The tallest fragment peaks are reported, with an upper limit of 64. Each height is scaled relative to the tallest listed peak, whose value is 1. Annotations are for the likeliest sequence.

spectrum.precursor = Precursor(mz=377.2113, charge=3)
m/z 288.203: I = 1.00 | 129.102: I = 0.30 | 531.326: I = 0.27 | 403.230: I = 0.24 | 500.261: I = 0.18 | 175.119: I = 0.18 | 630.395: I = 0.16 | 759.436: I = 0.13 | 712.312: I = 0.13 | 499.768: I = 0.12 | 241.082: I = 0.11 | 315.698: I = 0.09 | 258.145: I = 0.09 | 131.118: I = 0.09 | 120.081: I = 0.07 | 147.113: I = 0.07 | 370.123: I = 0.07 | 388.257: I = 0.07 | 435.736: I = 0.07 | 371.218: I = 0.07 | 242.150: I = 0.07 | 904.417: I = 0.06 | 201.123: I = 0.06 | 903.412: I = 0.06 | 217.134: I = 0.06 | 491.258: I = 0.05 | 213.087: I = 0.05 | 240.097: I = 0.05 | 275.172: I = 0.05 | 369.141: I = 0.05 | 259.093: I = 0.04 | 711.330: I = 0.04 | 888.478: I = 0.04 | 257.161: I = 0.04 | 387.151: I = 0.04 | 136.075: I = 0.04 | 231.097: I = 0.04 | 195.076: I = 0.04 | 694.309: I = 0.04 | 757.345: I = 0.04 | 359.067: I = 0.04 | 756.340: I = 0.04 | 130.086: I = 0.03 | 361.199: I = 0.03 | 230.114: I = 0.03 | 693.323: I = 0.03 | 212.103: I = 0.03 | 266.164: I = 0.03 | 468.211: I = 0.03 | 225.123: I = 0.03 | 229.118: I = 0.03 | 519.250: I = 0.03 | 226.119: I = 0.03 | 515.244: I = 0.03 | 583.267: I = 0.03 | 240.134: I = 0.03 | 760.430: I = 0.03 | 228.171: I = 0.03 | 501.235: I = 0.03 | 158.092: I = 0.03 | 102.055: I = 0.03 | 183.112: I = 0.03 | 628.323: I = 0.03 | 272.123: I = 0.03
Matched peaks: imm(E) (102.055) | y1-NH3 (158.092) | y1 (175.119) | int EV-CO (201.123) | b2-NH3 (225.123) | int VK (228.171) | int EV (229.118) | int EE-CO (231.097) | int EE-H2O (241.082) | b2 (242.150) | y4-H2O 2+ (257.161) | int EE (259.093) | y4 2+ (266.164) | y2 (288.203) | y5 2+ (315.698) | int QEE-H2O (369.141) | y6-H2O 2+ (371.218) | int QEE (387.151) | y3 (403.230) | y7-H2O 2+ (435.736) | y8-H2O 2+ (499.768) | y8-NH3 2+ (500.261) | y4 (531.326) | y5 (630.395) | y6 (759.436) | y7 (888.478)
Best match: LQEEVKDLR
Estimated confidence: 0.99
Modifications: none
Formula: C48H84N14O17
Monoisotopic mass: 1128.6139 Da
Bonds covered: 7 of 8
Order not fixed by the main ion series: L1-Q2

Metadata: Material from Homo sapiens was analysed. The sample: strain: HEK293T; material: cell lysate immunoprecipitate; genotype: Flag-DCLK1 overexpression; extract: co-immunoprecipitation. Protein digestion was performed with trypsin. Fragmentation was carried out by HCD, with Q Exactive Plus as the instrument.